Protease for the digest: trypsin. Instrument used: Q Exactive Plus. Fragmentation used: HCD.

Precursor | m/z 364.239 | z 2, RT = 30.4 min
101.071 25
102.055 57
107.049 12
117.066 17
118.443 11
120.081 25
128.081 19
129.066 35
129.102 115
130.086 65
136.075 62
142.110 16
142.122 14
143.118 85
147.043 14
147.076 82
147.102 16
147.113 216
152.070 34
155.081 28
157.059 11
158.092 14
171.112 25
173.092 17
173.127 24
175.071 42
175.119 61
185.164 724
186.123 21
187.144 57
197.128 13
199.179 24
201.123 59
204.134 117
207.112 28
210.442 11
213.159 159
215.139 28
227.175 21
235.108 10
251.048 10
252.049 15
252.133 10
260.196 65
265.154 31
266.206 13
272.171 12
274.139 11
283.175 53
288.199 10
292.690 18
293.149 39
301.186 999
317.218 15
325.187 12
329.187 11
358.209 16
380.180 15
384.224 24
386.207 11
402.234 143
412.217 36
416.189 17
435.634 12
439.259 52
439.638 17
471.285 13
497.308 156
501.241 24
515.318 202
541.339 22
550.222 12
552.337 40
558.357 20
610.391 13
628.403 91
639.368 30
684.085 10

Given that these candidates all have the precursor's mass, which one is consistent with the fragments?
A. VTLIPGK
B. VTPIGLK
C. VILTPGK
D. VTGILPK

VILTPGK, candidate C. In terms of matched b and y ions, the counts are 5 for A, 5 for B, 7 for C and 3 for D.

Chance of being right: 99%
Annotated peaks: 129.102 y1-H2O+ | 130.086 y1-NH3+ | 147.113 y1+ | 155.081 int PG | 185.164 a2+ | 186.123 y2-H2O+ | 187.144 int LT-CO | 197.128 int LT-H2O | 199.179 int IL-CO | 204.134 y2+ | 213.159 b2+ | 215.139 int LT | 227.175 int IL | 283.175 y3-H2O+ | 301.186 y3+ | 384.224 y4-H2O+ | 402.234 y4+ | 497.308 y5-H2O+ | 515.318 y5+ | 610.391 y6-H2O+ | 628.403 y6+